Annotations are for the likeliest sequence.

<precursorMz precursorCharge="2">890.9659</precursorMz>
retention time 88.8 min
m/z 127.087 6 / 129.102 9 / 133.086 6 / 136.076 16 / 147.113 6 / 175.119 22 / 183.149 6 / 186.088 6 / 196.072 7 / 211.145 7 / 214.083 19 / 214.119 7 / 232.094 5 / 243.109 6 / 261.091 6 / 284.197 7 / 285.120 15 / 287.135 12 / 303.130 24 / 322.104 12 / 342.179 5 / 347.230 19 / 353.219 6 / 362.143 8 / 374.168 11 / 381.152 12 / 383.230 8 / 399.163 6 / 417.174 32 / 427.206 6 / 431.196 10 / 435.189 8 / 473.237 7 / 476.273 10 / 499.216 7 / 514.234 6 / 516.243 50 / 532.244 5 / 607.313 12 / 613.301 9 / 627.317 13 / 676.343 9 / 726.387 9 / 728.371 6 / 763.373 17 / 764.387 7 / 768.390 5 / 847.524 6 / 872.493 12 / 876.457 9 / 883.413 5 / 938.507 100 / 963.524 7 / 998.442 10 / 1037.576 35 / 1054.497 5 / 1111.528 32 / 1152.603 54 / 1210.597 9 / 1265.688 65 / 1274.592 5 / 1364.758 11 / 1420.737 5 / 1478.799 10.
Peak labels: y1 = 175.119; internal-PL-CO = 183.149; internal-AN = 186.088; internal-PL = 211.145; b2-H2O = 214.083; internal-NV = 214.119; b2 = 232.094; b3-H2O = 285.120; internal-TAN = 287.135; b3 = 303.130; b4-H2O = 399.163; b4 = 417.174; y3 = 427.206; b5-NH3 = 499.216; b5 = 516.243; y6 = 728.371; y8 = 938.507; y9 = 1037.576; y10 = 1152.603; y11 = 1265.688; y12 = 1364.758; y13 = 1478.799
What it could be:
1. (+43.01)-STANVIDVPLSTLHDR (prob. 0.85)
2. something unlisted (prob. 0.15)
Formula: C75H125N23O27
Calculated mass: 1779.9115 Da
Precursor error: +3.2 ppm
Matched intensity: 57%
Organism: Candidatus Nitrospira
Order not shown by the fragments: S1-T2, P9-L10, S11-L13, H14-D15

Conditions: The biological source of the sample is Candidatus Nitrospira inopinata. Digestion was done with trypsin. The fragmentation method was HCD, and the measurements were made on Q Exactive HF.